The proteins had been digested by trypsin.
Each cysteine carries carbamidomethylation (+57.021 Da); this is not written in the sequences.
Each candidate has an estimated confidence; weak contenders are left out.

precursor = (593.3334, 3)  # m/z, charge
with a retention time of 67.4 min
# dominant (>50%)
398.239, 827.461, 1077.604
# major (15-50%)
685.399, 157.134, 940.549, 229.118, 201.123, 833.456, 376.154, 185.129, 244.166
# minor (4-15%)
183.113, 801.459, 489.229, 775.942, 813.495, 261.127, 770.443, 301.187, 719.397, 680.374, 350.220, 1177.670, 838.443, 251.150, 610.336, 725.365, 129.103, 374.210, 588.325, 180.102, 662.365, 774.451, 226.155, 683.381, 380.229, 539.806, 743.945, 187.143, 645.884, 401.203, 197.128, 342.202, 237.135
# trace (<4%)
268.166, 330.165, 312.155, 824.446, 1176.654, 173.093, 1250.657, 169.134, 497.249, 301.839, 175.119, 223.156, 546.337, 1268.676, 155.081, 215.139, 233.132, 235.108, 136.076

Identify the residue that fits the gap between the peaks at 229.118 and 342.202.
It works out to 113.084, which fits leucine or isoleucine (L/I) (residue mass 113.084).

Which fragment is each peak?
y(2)+ +PK: 244.166
y(3)+ +G: 301.187
y(4)+ +P: 398.239
y(8)+: 770.443
y(9)+ +G: 827.461
y(10)+ +L: 940.549
y(11)+ +H: 1077.604
b(2)+ +ID: 229.118
b(3)+ +L: 342.202
b(7)+: 838.443
y(1)-H2O+: 129.103
y(2)-H2O+: 226.155
y(4)-H2O+: 380.229
y(16)-NH3++: 824.446
b(6)-H2O+: 683.381
b(7)-CH4SO+: 774.451
a(2)+: 201.123
internal PG: 155.081
internal TI-CO: 187.143
internal TI-H2O: 197.128
internal TI: 215.139
internal HL-CO: 223.156
internal LM[Oxidation]-CO: 233.132
internal VH: 237.135
internal HL: 251.150
internal LM[Oxidation]: 261.127
internal IPG: 268.166
internal LVH: 350.220
internal LM[Oxidation]L: 374.210
internal DLM[Oxidation]: 376.154

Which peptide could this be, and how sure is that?
IDLM[Oxidation]LVHLGGTTIPGPK
Certainty: 0.99

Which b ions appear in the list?
b2, b3 and b7.

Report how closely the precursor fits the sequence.
Calculated m/z: 593.3342; error: -1.4 ppm.